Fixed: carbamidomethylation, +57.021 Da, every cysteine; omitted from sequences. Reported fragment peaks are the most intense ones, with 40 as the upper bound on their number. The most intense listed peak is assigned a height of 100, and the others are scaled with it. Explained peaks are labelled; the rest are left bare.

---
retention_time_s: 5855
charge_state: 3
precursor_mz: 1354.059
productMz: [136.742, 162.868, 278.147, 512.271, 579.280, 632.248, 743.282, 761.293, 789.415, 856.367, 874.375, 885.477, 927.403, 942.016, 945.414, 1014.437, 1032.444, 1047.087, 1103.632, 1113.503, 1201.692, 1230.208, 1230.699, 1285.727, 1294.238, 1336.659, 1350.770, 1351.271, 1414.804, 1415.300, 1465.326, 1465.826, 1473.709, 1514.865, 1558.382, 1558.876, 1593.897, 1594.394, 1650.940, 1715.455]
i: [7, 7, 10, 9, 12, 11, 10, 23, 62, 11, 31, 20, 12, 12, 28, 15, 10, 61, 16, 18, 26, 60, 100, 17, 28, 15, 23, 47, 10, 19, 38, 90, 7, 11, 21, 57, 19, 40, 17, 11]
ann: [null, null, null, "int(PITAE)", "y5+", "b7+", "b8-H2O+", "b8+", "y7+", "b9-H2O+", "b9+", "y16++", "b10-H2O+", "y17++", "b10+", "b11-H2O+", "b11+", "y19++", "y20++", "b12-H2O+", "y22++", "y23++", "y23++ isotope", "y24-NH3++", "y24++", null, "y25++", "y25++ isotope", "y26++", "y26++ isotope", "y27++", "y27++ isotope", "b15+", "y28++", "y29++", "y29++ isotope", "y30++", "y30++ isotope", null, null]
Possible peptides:
1. AGDSTAEELASVTQLQGPVLPIISERPAVELVPITAEMK [strong, 90%]
Modifications: none
Chemical formula: C178H299N45O60S
Intensity explained: 94%
Cleavages seen: 17 of 38
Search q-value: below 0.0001
From protein: 60S ribosomal protein L13 (AXG93_891s1000, A0A176VM06)
Taxon: Marchantia polymorpha
Measured neutral mass: 4059.155 Da
Order not fixed by the main ion series: A1-E7, P18-V19, P21-I22, S24-V32, P33-I34, T35-K39

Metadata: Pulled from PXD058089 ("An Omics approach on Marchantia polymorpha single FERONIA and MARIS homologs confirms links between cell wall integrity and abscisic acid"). The sample is from Marchantia polymorpha. Conditions of this sample: run type: fraction series; material: thallus with rhizoids; pooled conditions: Tak-1, Tak-2, Mpfer-1, Mpmri-1; extract: strong cation exchange fractionation; fraction: SCX fraction 8. Proteins were cut into peptides with trypsin. The instrument was Q Exactive Plus, and the fragmentation method was HCD.